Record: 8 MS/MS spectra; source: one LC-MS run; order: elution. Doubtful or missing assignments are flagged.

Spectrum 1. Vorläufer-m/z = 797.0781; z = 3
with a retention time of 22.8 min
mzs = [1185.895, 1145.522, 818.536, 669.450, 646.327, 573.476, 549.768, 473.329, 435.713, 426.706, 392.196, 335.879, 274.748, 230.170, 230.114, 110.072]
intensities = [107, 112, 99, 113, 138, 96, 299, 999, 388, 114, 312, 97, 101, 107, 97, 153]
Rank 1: [TMT6plex]-EEGTHSVEVAYDSSPVPK[TMT6plex]
Conf.: 0.90
Matched peaks:
m/z 110.072: imm(H)
m/z 230.170: whole tag
m/z 392.196: b5++
m/z 426.706: b6-H2O++
m/z 435.713: b6++
m/z 473.329: y2
m/z 549.768: b8++
m/z 646.327: b4
m/z 669.450: y4

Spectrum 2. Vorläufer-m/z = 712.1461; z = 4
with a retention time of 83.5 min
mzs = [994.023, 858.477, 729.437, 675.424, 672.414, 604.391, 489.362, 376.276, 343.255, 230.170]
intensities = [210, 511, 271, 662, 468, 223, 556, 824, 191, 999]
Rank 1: [TMT6plex]-LITDGEANDEK[TMT6plex]DLNALADLK[TMT6plex]
Conf.: 0.90
Matched peaks:
m/z 230.170: whole tag
m/z 343.255: b1
m/z 376.276: y1
m/z 489.362: y2
m/z 604.391: y3
m/z 672.414: b4
m/z 675.424: y4
m/z 729.437: b5
m/z 858.477: b6
m/z 994.023: b14++

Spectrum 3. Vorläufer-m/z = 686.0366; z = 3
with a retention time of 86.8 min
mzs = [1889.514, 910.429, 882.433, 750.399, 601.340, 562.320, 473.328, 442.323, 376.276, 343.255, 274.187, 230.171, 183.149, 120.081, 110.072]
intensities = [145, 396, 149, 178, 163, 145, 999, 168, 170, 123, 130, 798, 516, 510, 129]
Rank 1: [TMT6plex]-AFNTSC[Carbamidomethyl]PISDFIPK[TMT6plex] selected as M+1
Conf.: 0.90
Matched peaks:
m/z 120.081: imm(F)
m/z 230.171: whole tag
m/z 376.276: y1
m/z 473.328: y2
m/z 562.320: b3
m/z 750.399: b5
m/z 882.433: a6
m/z 910.429: b6

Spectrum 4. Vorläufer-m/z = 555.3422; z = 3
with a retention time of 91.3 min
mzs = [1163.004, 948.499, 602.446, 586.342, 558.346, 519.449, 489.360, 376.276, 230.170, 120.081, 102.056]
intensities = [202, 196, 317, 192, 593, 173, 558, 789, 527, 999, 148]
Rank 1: [TMT6plex]-LSQFNEILLK[TMT6plex] selected as M+1
Conf.: 0.99
Matched peaks:
m/z 102.056: imm(E)
m/z 120.081: imm(F)
m/z 230.170: whole tag
m/z 376.276: y1
m/z 489.360: y2
m/z 558.346: b3
m/z 602.446: y3
m/z 948.499: b6

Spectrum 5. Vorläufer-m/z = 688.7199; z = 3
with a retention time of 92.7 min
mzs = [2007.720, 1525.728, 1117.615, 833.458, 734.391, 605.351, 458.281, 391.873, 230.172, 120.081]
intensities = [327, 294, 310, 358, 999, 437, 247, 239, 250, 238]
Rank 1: [TMT6plex]-DLFEVIPFPDK[TMT6plex]ER selected as M+1
Conf.: 0.90
Matched peaks:
m/z 120.081: imm(F)
m/z 230.172: whole tag
m/z 458.281: b2
m/z 605.351: b3
m/z 734.391: b4
m/z 833.458: b5
m/z 1117.615: y7

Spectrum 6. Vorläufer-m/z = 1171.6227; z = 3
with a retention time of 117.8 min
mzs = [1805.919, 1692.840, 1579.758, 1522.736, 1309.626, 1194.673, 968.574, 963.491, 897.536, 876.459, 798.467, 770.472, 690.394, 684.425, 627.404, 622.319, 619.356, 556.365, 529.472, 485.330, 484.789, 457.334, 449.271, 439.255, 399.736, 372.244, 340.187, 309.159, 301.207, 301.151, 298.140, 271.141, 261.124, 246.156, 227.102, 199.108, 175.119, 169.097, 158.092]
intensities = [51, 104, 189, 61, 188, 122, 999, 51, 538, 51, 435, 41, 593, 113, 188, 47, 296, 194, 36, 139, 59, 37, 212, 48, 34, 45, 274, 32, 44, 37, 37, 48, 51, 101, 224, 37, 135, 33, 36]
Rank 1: [TMT6plex]-AALAAGNVAPELVNSVIIGNVMQSSADAPYIAR selected as M+1
Conf.: 0.55
Also possible: [TMT6plex]-AALAAGNVAPELVN[Deamidated]SVIIGNVMQSSADAPYIAR, 0.45
A deamidated peptide is hard to tell from a heavier isotope of the unmodified one.
Matched peaks, taking the likeliest candidate:
m/z 158.092: y1-NH3
m/z 169.097: int(AP)
m/z 175.119: y1
m/z 199.108: int(PE-CO)
m/z 227.102: int(PE)
m/z 246.156: y2
m/z 261.124: int(PY)
m/z 271.141: int(GNV)
m/z 298.140: int(APE)
m/z 301.151: int(VNS)
m/z 301.207: b1
m/z 340.187: int(PEL)
m/z 372.244: b2
m/z 439.255: int(PELV)
m/z 457.334: a3
m/z 485.330: b3
m/z 556.365: b4
m/z 619.356: y5
m/z 627.404: b5
m/z 684.425: b6
m/z 690.394: y6
m/z 770.472: a7
m/z 798.467: b7
m/z 876.459: y8
m/z 897.536: b8
m/z 963.491: y9
m/z 968.574: b9
m/z 1194.673: b11
m/z 1309.626: y12
m/z 1522.736: y14
m/z 1579.758: y15
m/z 1692.840: y16
m/z 1805.919: y17

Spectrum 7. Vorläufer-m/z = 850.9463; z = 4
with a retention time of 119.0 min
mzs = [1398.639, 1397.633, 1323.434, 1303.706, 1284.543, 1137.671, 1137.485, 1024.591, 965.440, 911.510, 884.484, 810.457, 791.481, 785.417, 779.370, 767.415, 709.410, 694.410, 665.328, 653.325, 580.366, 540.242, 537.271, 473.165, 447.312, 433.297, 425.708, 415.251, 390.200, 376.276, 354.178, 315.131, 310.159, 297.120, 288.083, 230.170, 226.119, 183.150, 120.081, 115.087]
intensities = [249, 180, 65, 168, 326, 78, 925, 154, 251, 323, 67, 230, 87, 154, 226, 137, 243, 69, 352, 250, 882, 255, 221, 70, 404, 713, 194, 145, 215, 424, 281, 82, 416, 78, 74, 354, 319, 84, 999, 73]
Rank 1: [TMT6plex]-C[Carbamidomethyl]FQNADGDFLIVPQQGEILITTEFGK[TMT6plex] selected as M+2
Conf.: 0.98
Matched peaks:
m/z 120.081: imm(F)
m/z 226.119: int(PQ)
m/z 230.170: whole tag
m/z 288.083: int(DGD)
m/z 297.120: int(QGE-H2O)
m/z 315.131: int(QGE)
m/z 354.178: int(PQQ)
m/z 376.276: y1
m/z 390.200: b1
m/z 433.297: y2
m/z 537.271: b2
m/z 540.242: int(PQQGE)
m/z 580.366: y3
m/z 653.325: int(PQQGEI)
m/z 665.328: b3
m/z 709.410: y4
m/z 779.370: b4
m/z 810.457: y5
m/z 911.510: y6
m/z 965.440: b6
m/z 1024.591: y7
m/z 1137.485: b8
m/z 1137.671: y8
m/z 1284.543: b9
m/z 1397.633: b10
m/z 1398.639: b10 13C

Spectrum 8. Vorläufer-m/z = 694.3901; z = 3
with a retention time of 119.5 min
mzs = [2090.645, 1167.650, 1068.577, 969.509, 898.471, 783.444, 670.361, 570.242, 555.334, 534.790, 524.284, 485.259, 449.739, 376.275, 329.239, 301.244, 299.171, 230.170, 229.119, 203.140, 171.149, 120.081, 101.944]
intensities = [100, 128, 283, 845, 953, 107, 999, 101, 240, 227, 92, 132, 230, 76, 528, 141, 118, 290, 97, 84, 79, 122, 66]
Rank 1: [TMT6plex]-VPEDLDAVVVGSGIGGLAIA
Conf.: 0.90
Matched peaks:
m/z 203.140: y2
m/z 229.119: int(DL)
m/z 230.170: whole tag
m/z 299.171: int(GGLA)
m/z 301.244: a1
m/z 329.239: b1
m/z 555.334: b3
m/z 570.242: int(PEDLD)
m/z 670.361: b4
m/z 783.444: b5
m/z 898.471: b6
m/z 969.509: b7
m/z 1068.577: b8
m/z 1167.650: b9

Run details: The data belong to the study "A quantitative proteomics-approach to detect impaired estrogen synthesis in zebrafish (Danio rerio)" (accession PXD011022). Material from Danio rerio was analysed. The sample: material: liver; time: 21 days exposure. The proteins were cleaved with trypsin. Analysis was carried out on Q Exactive.